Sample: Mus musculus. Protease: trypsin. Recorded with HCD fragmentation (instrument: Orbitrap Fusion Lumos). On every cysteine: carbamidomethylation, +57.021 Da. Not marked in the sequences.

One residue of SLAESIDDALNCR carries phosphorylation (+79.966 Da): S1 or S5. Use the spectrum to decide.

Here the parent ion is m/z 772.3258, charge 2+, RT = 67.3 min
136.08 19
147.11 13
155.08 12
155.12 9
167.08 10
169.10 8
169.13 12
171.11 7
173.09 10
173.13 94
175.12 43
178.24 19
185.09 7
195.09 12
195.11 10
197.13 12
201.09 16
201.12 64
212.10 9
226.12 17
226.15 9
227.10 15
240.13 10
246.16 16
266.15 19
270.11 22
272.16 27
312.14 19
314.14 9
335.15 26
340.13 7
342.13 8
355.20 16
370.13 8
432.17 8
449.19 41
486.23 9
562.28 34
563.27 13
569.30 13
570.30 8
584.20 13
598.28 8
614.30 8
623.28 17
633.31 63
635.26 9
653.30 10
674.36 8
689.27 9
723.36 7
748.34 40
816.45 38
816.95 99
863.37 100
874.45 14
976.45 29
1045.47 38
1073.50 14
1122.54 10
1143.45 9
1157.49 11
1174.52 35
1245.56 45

A modification at S5 accounts for b2 at 201.12, b3 at 272.16 and y9 at 1143.45, whereas one at S1 does not. The modification is placed on S5, which gives SLAES(ph)IDDALNCR.

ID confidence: secure
Peak assignments: {"int AE-CO": 173.09, "a2": 173.13, "y1": 175.12, "int AE": 201.09, "b2": 201.12, "b3": 272.16, "y2": 335.15, "y3-NH3": 432.17, "y3": 449.19, "y4": 562.28, "y11-H3PO4^2": 623.28, "y5": 633.31, "y6": 748.34, "y7": 863.37, "y8": 976.45, "y9-H3PO4": 1045.47, "y9": 1143.45, "y10-H3PO4": 1174.52, "y11-H3PO4": 1245.56}